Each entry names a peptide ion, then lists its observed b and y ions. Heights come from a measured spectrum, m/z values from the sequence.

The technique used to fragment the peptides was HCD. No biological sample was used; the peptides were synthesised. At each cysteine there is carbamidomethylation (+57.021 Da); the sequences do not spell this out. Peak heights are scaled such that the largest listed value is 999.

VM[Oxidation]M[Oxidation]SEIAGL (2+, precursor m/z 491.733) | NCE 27
132.102	707	y1
189.123	999	y2
247.111	121	b2
260.160	246	y3
394.146	120	b3
610.221	399	b5
723.305	324	b6
794.342	73	b7
851.364	78	b8

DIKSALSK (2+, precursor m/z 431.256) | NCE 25
147.113	103	y1
229.118	114	b2
234.145	124	y2
317.200	283	y6++
347.229	27	y3
357.213	11	b3
358.203	2	b7++
373.742	999	y7++
418.266	43	y4
444.245	21	b4
505.298	442	y5
515.282	32	b5
628.366	59	b6
633.393	736	y6
715.398	32	b7
746.477	8	y7

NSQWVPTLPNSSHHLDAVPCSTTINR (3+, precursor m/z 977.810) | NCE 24
175.119	6	y1
202.082	12	b2
289.162	3	y2
330.141	125	b3
474.732	9	y8++
516.220	189	b4
615.289	189	b5
617.298	6	y11++
813.389	4	b7
854.415	3	y15++
897.931	4	y16++
926.473	17	b8
942.953	3	b17++
948.457	93	y8
954.953	5	y17++
992.487	27	b18++
1003.479	127	y18++
1047.525	12	y9
1060.021	18	y19++
1110.545	19	y20++
1118.562	22	y10
1137.569	6	b10
1159.071	999	y21++
1208.605	152	y22++
1233.589	11	y11
1301.645	72	y23++
1346.673	7	y12
1365.674	5	y24++
1483.732	9	y13

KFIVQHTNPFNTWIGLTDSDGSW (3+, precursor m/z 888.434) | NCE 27
205.097	999	y1
276.171	88	b2
292.129	276	y2
349.151	94	y3
464.178	58	y4
484.769	63	b8++
533.296	51	b9++
606.830	56	b10++
663.851	131	b11++
714.375	308	b12++
807.415	239	b13++
863.957	261	b14++
892.468	138	b15++
937.390	104	y9
949.010	96	b16++
968.531	130	b8
1050.474	81	y10
1230.103	122	b22++

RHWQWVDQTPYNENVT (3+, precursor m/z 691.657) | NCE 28
110.071	186	immonium H
120.066	659	y1
219.134	223	y2
294.167	340	b2
304.656	116	b4++
333.177	30	y3
397.696	513	b5++
447.230	194	b6++
462.219	55	y4
480.247	250	b3
504.744	379	b7++
568.773	453	b8++
608.305	678	b4
619.297	999	b9++
667.823	117	b10++
749.355	342	b11++
794.385	385	b5
806.376	392	b12++
836.378	117	y7
870.898	725	b13++
893.453	616	b6
927.919	724	b14++
977.453	97	b15++
1008.480	476	b7
1136.538	259	b8
1237.586	775	b9
1497.702	66	b11

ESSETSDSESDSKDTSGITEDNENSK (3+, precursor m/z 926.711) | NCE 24
217.082	78	b2
234.145	82	y2
348.188	97	y3
468.699	50	y8++
534.204	126	b5
553.752	81	y10++
591.273	139	y5
597.268	66	y11++
621.236	71	b6
706.300	236	y6
736.263	73	b7
769.352	52	y14++
793.303	116	b15++
812.868	151	y15++
835.343	348	y7
836.819	139	b16++
865.330	137	b17++
870.382	125	y16++
913.898	400	y17++
921.872	293	b18++
936.391	999	y8
952.338	69	b9
972.395	245	b19++
978.419	198	y18++
1021.935	220	y19++
1036.917	83	b20++
1049.475	149	y9
1079.449	612	y20++
1106.496	285	y10
1122.965	646	y21++
1193.528	138	y11

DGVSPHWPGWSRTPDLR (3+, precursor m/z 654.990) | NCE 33
173.056	68	b2
175.119	194	y1
272.124	203	b3
288.203	970	y2
359.156	101	b4
456.209	10	b5
500.283	53	y4
515.775	16	y8++
544.286	12	y9++
592.812	999	y10++
601.330	45	y5
685.852	688	y11++
754.381	285	y12++
779.347	55	b7
780.871	55	b14++
802.908	693	y13++
838.384	98	b15++
846.424	415	y14++
1184.617	40	y10

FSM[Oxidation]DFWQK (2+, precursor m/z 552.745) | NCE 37
147.113	999	y1
235.108	631	b2
275.171	819	y2
382.143	126	b3
461.251	916	y3
497.170	510	b4
608.319	704	y4
644.238	119	b5
723.346	781	y5
870.381	309	y6
957.413	484	y7